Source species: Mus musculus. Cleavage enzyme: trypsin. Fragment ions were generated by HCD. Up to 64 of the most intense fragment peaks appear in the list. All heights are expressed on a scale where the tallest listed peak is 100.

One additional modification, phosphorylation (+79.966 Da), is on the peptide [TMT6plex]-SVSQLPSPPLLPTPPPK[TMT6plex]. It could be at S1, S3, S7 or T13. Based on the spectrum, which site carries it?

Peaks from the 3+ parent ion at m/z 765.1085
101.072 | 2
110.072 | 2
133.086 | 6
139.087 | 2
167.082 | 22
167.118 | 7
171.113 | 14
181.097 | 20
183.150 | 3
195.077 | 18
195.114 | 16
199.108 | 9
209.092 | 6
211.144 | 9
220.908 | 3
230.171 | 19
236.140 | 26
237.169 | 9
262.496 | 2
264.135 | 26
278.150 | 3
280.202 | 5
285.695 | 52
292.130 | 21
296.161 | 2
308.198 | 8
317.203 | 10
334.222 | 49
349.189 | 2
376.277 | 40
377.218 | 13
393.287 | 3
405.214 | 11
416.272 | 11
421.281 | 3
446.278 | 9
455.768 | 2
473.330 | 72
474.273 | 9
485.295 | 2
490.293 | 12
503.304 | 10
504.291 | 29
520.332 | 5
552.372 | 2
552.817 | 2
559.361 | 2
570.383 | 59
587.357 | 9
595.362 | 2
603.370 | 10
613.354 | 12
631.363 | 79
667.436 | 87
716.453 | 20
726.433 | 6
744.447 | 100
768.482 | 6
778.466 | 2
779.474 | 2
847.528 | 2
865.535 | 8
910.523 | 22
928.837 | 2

The site of modification is S7; the peptide is [TMT6plex]-SVSQLPS[Phospho]PPLLPTPPPK[TMT6plex]. For b3 at 503.304, b4 at 631.363 and b5 at 744.447, S7 gives a match and placement on S3 gives none. b2 at 416.272, b4 at 631.363 and b5 at 744.447 can be matched with the modification on S7, but not with it on S1. Supporting ion data: y5 at 768.482 and y6 at 865.535. Fit: S7, not T13.

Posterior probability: 99%
Matched peaks: 376.28 = y1, 473.33 = y2, 237.17 = y2^2, 570.38 = y3, 285.70 = y3^2, 667.44 = y4, 334.22 = y4^2, 768.48 = y5, 865.54 = y6, 317.20 = b1, 416.27 = b2, 503.30 = b3, 631.36 = b4, 744.45 = b5, 552.37 = y3-18, 847.53 = y6-18, 485.30 = b3-18, 613.35 = b4-18, 726.43 = b5-18, 910.52 = b7-98, 603.37 = a4, 716.45 = a5, 167.12 = internal PP-28, 171.11 = internal PT-28, 181.10 = internal PT-18, 183.15 = internal LP-28, 195.11 = internal PP, 199.11 = internal PT, 211.14 = internal LP, 278.15 = internal PTP-18, 296.16 = internal PTP, 308.20 = internal PPL, 421.28 = internal PPLL, 101.07 = Imm-Q, 230.17 = cleaved tag